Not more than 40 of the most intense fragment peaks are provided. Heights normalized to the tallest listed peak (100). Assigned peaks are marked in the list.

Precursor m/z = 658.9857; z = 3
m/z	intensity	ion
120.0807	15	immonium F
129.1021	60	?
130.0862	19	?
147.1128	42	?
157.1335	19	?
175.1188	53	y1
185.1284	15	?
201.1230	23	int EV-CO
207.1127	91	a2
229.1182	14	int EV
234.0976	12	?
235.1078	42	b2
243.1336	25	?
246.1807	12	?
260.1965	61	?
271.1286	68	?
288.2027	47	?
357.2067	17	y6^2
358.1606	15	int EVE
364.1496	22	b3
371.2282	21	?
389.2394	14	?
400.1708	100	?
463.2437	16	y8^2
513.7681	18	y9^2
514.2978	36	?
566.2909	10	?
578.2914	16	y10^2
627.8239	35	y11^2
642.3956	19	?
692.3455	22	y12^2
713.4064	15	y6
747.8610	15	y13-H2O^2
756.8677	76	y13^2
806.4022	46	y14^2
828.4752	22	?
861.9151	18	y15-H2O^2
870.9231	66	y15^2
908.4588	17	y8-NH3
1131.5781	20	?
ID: SFEVEEVETPN[Deamidated]STPPRR, 99%
PTMs: deamidation on N11
Molecular formula: C84H131N23O32
Monoisotopic mass: 1973.9330 Da
Error: +1.1 ppm
Backbone bonds with an ion: 10 of 16
Taxon: Homo sapiens
Precursor neutral mass: 1973.935 Da
Order not shown by the fragments: S1-F2, P10-N11, S12-R16

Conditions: This sample is of Homo sapiens origin. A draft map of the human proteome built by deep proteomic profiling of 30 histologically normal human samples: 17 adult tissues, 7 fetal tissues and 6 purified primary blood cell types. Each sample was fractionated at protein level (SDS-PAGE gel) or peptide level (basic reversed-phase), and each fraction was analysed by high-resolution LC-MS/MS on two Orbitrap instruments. Sample conditions: clinical group: histologically normal; time: adult; material: frontal cortex; extract: basic reversed-phase peptide fractionation; method: basic reversed-phase fractionation, LTQ Orbitrap Elite; fraction: 06. Proteins were digested with trypsin. Fragmentation used: HCD.